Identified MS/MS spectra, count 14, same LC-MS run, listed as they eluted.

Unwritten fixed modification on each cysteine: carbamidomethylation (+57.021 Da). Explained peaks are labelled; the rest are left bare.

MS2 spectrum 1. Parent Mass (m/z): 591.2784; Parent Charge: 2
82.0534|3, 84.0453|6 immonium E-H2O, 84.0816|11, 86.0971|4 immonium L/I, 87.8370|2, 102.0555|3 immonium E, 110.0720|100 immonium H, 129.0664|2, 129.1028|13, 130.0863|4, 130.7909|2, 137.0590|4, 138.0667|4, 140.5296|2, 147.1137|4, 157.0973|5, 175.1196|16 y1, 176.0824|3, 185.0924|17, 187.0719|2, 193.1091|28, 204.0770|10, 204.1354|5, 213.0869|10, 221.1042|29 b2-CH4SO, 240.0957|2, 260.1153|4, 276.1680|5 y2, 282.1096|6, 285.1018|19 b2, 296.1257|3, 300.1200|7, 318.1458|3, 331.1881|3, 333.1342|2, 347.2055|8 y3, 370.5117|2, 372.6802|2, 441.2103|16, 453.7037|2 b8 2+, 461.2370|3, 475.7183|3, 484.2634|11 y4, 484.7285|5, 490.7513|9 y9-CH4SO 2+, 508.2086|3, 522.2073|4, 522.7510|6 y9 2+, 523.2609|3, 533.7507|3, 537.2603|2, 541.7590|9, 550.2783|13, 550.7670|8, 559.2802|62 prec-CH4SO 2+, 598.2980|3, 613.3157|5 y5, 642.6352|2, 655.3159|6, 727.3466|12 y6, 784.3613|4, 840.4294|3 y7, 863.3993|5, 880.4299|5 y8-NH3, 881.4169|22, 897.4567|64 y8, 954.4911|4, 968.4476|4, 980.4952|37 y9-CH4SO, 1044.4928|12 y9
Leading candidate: HM(ox)GLNEHATR
Chance of being right: 99%
Calculated monoisotopic mass: 1180.5407 Da
Residues the ladder does not order: none

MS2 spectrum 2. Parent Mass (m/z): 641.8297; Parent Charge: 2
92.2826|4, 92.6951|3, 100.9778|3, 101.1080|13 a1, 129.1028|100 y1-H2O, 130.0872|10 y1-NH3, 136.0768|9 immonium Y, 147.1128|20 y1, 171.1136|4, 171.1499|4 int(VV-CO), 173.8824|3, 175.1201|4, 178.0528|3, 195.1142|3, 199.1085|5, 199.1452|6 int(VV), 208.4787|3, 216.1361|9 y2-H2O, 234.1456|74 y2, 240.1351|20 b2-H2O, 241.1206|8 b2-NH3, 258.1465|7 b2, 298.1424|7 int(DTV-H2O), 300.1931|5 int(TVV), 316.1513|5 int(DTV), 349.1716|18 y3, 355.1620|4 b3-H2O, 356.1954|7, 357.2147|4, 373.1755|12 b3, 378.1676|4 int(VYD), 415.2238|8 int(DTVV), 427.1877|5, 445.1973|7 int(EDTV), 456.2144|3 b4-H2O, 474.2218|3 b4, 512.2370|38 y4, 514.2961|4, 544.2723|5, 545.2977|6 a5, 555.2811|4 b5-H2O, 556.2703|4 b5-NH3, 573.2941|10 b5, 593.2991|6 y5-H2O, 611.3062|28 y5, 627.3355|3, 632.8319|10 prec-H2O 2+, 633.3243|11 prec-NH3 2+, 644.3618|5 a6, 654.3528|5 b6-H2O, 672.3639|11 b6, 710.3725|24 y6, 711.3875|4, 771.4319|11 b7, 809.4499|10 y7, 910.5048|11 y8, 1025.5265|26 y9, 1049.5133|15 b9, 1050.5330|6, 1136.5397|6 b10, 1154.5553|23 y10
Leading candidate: KEDTVVVYDSK
Chance of being right: 99%
Calculated monoisotopic mass: 1281.6452 Da
Residues the ladder does not order: none

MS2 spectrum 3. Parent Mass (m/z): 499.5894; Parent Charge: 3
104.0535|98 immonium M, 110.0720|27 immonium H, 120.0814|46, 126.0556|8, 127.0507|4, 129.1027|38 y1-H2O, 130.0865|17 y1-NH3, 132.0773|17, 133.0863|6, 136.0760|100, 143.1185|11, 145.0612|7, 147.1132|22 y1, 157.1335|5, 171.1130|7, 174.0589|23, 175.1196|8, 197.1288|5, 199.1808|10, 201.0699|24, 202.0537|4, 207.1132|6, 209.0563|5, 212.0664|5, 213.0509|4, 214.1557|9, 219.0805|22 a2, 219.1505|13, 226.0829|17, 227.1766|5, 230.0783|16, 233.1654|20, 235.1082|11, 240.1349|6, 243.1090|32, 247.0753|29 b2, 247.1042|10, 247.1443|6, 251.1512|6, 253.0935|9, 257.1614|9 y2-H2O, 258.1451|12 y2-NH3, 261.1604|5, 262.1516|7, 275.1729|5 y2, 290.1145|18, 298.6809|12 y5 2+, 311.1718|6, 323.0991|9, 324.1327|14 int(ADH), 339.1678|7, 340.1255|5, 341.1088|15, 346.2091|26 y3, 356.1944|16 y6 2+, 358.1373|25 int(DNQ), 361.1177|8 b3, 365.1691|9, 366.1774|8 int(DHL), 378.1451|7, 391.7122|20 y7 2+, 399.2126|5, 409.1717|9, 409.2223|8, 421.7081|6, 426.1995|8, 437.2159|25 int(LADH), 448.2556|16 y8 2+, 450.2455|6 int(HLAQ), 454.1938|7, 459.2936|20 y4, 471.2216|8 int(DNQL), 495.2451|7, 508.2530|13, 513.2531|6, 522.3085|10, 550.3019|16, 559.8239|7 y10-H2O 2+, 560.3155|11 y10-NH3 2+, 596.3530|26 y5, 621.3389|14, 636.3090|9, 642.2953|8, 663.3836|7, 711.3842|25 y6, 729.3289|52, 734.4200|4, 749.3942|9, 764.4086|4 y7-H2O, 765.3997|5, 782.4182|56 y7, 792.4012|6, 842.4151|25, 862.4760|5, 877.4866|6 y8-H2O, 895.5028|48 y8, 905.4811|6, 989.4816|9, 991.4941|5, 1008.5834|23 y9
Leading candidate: MDNQLLADHLAQK
Chance of being right: 99%
Calculated monoisotopic mass: 1495.7453 Da
Residues the ladder does not order: M1-D2

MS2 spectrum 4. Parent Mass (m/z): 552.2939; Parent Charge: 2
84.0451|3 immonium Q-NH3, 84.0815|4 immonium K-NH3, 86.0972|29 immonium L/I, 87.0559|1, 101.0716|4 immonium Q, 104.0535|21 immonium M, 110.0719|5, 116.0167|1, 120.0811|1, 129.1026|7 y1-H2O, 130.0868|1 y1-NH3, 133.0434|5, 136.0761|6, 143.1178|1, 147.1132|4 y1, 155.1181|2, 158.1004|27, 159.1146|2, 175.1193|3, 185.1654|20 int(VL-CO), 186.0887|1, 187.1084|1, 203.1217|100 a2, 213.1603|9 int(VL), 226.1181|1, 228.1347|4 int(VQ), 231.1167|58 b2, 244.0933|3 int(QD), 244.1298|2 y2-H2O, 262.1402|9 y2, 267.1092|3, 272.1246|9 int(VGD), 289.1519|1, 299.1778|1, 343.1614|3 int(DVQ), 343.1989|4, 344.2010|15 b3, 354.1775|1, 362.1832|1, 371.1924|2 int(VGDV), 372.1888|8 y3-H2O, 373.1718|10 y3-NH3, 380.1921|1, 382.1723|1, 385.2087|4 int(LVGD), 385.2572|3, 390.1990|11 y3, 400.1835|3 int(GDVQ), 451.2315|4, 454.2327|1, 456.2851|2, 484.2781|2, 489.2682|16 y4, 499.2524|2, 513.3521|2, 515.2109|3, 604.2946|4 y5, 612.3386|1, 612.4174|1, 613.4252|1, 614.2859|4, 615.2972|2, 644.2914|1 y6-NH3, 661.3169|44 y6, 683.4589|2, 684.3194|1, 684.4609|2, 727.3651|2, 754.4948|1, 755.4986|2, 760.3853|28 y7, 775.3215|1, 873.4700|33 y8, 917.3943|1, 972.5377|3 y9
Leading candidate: MVLVGDVQDK
Chance of being right: 99%
Calculated monoisotopic mass: 1102.5692 Da
Residues the ladder does not order: none

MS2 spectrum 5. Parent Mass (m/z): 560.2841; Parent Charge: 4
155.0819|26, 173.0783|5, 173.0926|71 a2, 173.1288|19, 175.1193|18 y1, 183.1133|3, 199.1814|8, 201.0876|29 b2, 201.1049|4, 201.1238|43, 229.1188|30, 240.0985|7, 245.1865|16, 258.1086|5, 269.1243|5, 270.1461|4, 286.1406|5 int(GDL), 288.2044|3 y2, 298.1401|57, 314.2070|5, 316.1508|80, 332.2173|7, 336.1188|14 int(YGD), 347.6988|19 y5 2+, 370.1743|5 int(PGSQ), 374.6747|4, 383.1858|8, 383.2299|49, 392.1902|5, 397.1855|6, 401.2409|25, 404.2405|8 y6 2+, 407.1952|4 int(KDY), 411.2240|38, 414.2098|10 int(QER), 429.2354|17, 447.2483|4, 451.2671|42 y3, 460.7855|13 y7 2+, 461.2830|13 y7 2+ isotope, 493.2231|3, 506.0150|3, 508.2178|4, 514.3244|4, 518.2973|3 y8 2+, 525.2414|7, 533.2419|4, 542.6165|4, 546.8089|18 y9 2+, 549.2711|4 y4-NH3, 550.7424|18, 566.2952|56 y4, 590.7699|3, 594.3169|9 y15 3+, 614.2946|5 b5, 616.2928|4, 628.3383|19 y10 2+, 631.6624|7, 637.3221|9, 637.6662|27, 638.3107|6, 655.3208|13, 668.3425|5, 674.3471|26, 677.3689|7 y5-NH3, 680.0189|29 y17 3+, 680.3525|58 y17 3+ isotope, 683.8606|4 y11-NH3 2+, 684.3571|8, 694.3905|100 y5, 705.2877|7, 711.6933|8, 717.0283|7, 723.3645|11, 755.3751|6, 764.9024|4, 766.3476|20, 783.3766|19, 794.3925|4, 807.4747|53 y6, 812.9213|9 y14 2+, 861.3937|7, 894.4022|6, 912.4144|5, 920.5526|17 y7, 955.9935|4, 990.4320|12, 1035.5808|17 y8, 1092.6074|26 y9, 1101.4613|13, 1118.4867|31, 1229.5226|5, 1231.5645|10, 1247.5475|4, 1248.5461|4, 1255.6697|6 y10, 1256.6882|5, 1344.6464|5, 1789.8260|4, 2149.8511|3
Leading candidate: AEQERPGSQYGDLIKDYIR
Chance of being right: 99%
Calculated monoisotopic mass: 2237.1077 Da
Residues the ladder does not order: A1-E2, Q3-E4, P6-Q9

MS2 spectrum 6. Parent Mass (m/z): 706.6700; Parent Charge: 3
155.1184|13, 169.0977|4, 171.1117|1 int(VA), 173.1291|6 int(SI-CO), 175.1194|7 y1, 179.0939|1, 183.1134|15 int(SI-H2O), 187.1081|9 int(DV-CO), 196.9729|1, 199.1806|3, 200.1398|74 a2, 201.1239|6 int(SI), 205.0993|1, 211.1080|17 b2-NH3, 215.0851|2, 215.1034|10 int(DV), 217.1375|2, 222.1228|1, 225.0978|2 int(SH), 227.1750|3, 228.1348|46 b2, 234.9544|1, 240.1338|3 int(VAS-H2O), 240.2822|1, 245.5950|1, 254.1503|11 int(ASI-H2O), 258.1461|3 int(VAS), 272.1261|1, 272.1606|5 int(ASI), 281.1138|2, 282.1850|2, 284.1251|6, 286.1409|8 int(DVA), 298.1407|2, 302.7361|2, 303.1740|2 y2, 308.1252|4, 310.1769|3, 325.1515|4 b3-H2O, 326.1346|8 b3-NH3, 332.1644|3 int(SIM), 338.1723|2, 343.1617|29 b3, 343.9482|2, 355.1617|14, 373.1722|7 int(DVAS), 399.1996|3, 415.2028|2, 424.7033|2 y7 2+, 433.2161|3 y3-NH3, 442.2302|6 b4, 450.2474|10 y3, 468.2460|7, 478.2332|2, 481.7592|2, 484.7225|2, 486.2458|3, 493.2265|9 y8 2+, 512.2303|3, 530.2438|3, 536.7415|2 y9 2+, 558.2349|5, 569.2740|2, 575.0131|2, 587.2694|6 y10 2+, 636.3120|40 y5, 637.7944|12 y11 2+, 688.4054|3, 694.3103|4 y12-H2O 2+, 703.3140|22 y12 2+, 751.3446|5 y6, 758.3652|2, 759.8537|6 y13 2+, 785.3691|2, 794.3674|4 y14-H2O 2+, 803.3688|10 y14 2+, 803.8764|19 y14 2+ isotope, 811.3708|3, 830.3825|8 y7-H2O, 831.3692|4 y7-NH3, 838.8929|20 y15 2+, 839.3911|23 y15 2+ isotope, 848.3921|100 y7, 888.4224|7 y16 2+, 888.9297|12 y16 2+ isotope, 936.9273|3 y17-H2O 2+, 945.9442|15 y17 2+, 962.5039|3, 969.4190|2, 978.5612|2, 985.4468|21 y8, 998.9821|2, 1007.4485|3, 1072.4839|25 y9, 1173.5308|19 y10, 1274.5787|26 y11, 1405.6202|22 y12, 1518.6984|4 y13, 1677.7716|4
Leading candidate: NLDVASIMTTSHPDGEFQR
Chance of being right: 99%
Calculated monoisotopic mass: 2116.9848 Da
Residues the ladder does not order: N1-L2, G15-E16

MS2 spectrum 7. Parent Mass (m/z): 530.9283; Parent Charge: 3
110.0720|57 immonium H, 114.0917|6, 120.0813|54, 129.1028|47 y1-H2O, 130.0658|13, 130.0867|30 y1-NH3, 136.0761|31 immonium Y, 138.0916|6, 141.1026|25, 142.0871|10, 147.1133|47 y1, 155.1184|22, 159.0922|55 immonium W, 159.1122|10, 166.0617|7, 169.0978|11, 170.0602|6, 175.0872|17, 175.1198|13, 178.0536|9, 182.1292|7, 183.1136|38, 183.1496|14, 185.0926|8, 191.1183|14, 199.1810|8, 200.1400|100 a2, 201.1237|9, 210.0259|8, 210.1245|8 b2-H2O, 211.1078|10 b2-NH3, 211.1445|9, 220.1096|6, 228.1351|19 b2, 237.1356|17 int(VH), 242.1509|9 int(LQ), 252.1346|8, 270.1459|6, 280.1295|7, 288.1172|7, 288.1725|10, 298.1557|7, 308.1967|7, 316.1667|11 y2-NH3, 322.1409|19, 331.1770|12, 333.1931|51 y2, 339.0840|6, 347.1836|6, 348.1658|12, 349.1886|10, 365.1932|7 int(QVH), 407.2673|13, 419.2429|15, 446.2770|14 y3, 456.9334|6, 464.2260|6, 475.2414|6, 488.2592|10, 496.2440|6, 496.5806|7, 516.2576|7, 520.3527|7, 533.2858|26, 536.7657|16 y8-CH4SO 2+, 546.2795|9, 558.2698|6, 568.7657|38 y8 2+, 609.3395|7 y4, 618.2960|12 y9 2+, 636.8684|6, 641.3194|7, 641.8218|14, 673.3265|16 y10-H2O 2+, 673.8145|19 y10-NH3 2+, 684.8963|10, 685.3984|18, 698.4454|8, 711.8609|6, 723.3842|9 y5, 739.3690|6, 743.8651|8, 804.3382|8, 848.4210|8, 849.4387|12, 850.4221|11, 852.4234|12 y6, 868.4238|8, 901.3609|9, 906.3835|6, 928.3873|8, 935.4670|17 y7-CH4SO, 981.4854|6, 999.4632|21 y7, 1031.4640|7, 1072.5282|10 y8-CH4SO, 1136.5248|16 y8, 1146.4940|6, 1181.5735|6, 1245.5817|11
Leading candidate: NLQVHM(ox)ENYLWK
Chance of being right: 99%
Calculated monoisotopic mass: 1589.7660 Da
Residues the ladder does not order: N1-L2

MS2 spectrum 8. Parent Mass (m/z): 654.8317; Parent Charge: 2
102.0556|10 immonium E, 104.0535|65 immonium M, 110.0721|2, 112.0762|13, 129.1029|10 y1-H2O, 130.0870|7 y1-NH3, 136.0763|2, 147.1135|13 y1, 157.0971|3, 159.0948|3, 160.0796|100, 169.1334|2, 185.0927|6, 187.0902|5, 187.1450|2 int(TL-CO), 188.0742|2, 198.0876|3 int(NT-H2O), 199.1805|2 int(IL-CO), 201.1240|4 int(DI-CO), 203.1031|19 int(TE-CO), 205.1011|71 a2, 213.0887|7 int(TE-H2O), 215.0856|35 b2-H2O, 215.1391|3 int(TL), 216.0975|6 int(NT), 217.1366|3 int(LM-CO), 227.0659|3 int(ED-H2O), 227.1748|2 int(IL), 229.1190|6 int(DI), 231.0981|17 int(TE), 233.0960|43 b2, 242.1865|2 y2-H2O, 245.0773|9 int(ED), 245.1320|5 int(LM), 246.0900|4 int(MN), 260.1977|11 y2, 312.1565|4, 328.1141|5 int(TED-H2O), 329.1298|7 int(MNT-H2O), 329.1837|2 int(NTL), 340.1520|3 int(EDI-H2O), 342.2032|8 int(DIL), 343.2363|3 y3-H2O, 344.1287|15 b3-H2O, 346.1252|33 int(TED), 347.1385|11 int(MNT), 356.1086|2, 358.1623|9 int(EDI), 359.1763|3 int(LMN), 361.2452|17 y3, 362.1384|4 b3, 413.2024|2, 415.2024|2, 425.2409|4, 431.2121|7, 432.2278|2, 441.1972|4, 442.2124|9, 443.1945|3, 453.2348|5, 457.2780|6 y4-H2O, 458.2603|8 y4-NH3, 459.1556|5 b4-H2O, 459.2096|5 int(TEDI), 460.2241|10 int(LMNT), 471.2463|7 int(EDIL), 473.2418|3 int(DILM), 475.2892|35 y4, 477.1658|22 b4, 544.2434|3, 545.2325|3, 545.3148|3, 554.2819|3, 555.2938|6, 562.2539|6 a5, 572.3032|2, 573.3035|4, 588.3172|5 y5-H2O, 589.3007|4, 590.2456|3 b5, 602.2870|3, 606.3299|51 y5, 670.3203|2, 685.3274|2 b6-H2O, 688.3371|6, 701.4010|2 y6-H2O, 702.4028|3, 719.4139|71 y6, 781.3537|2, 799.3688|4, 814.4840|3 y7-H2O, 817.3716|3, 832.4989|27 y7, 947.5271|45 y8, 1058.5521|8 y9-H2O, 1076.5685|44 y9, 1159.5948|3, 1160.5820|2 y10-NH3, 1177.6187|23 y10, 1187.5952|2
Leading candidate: MTEDILMNTLK
Chance of being right: 99%
Calculated monoisotopic mass: 1307.6465 Da
Residues the ladder does not order: none

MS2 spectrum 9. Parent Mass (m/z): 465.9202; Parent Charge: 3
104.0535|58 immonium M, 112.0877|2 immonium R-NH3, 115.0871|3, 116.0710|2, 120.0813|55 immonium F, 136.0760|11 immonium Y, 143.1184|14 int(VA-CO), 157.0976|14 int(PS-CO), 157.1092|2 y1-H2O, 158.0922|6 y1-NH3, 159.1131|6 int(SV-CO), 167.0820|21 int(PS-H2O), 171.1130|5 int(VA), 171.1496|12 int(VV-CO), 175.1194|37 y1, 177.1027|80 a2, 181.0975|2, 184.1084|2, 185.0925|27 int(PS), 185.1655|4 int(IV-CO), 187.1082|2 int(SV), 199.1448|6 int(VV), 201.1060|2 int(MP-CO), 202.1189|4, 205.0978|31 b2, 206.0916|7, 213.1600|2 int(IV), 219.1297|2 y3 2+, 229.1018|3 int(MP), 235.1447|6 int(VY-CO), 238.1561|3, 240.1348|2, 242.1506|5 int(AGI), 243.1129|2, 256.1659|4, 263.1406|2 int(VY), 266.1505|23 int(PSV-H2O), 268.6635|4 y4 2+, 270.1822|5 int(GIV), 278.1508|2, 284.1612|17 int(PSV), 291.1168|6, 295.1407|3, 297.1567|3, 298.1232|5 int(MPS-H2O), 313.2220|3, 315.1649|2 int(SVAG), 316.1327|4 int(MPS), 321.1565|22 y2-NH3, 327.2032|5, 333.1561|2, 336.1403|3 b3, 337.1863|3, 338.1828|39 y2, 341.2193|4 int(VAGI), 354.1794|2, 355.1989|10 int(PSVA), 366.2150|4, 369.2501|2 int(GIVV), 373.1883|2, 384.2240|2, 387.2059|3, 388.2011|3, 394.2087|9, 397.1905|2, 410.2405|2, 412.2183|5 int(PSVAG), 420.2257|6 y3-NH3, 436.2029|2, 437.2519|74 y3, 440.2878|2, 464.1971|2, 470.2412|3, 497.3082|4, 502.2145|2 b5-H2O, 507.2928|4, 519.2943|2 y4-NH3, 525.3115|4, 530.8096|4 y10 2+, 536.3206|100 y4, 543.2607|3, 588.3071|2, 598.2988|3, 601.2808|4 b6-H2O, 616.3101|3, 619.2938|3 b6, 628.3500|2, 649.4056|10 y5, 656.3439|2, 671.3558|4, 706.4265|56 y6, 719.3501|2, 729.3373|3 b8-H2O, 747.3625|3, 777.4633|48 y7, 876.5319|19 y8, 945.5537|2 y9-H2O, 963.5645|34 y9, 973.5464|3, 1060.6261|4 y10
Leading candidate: GFMPSVAGIVVYR
Chance of being right: 99%
Calculated monoisotopic mass: 1394.7380 Da
Residues the ladder does not order: G1-F2

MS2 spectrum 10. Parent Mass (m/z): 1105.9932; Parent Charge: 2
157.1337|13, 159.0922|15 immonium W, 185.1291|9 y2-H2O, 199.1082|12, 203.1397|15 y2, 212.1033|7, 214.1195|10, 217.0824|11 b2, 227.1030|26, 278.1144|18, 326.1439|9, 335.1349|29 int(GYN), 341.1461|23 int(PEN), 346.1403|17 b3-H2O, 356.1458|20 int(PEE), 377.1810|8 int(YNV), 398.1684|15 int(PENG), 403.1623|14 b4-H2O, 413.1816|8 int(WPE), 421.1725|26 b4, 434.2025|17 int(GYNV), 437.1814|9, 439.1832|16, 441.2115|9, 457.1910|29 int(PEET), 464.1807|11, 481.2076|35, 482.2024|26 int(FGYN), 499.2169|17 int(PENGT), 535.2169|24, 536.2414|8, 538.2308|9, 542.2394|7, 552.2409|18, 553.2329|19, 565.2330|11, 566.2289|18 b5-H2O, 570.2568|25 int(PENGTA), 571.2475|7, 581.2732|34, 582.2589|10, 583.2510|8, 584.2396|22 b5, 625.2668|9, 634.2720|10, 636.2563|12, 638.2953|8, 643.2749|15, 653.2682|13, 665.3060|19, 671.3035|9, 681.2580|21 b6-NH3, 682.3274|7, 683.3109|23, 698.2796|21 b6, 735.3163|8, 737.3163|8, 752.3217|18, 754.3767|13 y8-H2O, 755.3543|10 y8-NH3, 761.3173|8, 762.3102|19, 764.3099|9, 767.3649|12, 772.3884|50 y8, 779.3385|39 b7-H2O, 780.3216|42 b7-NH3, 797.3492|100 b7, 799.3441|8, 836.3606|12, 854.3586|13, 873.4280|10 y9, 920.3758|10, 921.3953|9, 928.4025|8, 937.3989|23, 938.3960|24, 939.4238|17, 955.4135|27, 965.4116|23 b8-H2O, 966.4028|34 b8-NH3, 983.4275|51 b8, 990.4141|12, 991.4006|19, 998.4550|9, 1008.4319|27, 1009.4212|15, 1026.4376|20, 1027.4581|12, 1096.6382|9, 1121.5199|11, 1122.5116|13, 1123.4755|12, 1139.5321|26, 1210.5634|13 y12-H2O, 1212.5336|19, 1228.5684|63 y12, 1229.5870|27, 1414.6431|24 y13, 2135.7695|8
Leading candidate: DTFGYNVWPEETPENGTAIA
Chance of being right: 90%
Calculated monoisotopic mass: 2209.9804 Da
Residues the ladder does not order: D1-T2, F3-G4, P9-E11, P13-A18, I19-A20

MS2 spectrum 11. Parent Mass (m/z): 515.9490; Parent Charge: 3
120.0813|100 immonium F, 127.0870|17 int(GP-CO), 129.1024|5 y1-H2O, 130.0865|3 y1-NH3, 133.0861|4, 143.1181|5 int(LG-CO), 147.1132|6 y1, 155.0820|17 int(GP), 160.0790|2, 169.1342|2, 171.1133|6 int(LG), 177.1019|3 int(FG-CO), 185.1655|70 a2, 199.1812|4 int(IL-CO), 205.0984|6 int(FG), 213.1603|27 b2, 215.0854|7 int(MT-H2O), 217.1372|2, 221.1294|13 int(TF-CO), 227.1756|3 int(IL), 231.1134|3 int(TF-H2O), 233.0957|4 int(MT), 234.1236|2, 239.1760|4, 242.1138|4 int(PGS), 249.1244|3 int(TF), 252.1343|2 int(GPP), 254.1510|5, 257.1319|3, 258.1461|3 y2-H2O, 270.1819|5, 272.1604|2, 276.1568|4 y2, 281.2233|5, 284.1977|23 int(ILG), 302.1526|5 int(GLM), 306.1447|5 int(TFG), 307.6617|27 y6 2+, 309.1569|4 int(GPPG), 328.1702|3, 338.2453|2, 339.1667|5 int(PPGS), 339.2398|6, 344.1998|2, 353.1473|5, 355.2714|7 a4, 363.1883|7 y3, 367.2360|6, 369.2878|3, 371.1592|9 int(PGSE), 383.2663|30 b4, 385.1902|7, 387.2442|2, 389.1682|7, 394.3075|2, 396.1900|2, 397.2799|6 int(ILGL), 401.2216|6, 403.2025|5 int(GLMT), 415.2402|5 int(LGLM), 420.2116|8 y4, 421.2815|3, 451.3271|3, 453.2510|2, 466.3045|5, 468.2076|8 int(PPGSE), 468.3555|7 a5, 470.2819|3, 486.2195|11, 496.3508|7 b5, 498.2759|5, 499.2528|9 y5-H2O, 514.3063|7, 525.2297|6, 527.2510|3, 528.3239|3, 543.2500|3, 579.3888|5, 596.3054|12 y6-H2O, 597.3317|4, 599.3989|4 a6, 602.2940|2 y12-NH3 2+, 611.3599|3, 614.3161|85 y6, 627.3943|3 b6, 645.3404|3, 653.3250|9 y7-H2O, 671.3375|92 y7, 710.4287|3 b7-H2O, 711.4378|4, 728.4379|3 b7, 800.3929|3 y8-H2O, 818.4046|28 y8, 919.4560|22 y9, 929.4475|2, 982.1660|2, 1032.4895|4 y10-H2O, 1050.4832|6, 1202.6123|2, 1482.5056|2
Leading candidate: VILGLMTFGPPGSEK
Chance of being right: 98%
Calculated monoisotopic mass: 1544.8273 Da
Residues the ladder does not order: V1-I2, L3-G4

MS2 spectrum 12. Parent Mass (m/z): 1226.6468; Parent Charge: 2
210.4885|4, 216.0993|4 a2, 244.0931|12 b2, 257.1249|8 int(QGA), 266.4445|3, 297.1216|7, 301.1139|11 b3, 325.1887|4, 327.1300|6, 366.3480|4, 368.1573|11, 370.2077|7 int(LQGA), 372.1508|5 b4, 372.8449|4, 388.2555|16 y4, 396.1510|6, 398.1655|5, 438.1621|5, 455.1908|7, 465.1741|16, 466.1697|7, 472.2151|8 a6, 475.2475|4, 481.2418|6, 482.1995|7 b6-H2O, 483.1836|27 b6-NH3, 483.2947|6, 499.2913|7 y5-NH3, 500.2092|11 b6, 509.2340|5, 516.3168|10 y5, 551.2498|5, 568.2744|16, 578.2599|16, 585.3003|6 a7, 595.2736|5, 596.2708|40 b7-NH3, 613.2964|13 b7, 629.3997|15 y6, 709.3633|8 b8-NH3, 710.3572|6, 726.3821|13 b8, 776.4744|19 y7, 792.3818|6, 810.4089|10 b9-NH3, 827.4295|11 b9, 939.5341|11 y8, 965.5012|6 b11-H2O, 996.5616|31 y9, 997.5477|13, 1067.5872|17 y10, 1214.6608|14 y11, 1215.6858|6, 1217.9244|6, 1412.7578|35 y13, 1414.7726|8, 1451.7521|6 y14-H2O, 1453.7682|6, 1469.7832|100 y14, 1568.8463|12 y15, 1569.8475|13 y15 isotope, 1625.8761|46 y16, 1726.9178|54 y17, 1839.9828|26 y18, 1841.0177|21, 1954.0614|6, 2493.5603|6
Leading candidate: NEGAGALLTGVGPTFAGYFLQGALK
Chance of being right: 99%
Calculated monoisotopic mass: 2451.2798 Da
Residues the ladder does not order: N1-E2, G5-A6, P13-T14, G22-K25

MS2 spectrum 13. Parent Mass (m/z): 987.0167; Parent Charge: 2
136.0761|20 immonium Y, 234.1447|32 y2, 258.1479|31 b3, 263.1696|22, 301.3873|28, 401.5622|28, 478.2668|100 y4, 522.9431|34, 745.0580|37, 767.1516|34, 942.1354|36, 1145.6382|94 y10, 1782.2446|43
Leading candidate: GVTYFLM(ox)PLCLLAPFSK
Chance of being right: 90%
Calculated monoisotopic mass: 1972.0202 Da
Residues the ladder does not order: G1-T3, Y4-M7, P8-A13, P14-F15, S16-K17

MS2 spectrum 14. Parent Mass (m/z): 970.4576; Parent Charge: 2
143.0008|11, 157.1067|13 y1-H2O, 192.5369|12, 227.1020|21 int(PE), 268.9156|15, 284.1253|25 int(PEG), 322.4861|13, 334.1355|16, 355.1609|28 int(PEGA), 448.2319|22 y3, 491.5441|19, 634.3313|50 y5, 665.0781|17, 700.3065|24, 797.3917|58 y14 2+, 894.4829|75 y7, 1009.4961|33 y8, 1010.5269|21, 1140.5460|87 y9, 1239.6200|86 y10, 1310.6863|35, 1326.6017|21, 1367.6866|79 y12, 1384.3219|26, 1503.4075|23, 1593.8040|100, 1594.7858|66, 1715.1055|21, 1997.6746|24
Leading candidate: AGMSPEGAVMDFLSVWSR
Chance of being right: 90%
Calculated monoisotopic mass: 1938.8968 Da
Residues the ladder does not order: A1-S4, P5-E6, G7-A8, F12-L13, S14-V15, W16-R18

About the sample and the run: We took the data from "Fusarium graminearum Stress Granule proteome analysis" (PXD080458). The biological source of the sample is Fusarium graminearum. The study characterises heat shock-induced stress granule-like structures in the wheat pathogen Fusarium graminearum, using purification followed by RNA-seq and proteomics. Proteins in the stress granule-enriched fraction were compared with whole-cell lysate under heat shock to find putative stress granule components, such as the mRNA export factor FgYra1. Sample details: extract: stress granule-enriched fraction. Cleaved with trypsin. Run on Q Exactive.